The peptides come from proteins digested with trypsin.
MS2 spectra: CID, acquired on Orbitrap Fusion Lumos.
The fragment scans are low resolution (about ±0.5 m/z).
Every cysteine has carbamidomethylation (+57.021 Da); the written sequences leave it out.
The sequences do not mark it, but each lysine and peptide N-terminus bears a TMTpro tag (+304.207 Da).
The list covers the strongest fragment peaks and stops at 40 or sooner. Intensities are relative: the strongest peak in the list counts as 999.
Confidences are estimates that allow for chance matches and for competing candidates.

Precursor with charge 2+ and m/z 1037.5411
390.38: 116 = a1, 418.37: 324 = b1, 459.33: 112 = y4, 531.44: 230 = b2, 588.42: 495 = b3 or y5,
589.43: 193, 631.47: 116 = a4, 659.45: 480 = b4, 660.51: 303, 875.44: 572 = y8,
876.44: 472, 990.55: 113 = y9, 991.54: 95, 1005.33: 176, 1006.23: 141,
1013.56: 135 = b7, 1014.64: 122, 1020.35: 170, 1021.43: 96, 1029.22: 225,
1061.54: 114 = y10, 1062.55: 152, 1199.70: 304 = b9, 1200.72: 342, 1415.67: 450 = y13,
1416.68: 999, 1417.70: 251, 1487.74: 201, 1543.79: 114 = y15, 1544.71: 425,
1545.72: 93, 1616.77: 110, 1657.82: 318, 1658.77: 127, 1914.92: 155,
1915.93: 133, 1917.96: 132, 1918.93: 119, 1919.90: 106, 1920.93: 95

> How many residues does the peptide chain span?
The peptide has 17 residues.

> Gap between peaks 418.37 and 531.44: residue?
The residue mass of leucine or isoleucine (L/I) is 113.08, which matches the gap of 113.07.

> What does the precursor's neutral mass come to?
Taking the proton mass 1.00728 off the m/z and then multiplying by 2 gives 2073.068 Da.

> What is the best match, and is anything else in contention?
LLGAPQEADASEEGVQR
Probability correct: 99%

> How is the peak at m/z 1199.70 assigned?
m/z 1199.70 = b9; the first 9 residues (LLGAPQEAD), charge 1+.

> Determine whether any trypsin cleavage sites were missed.
No.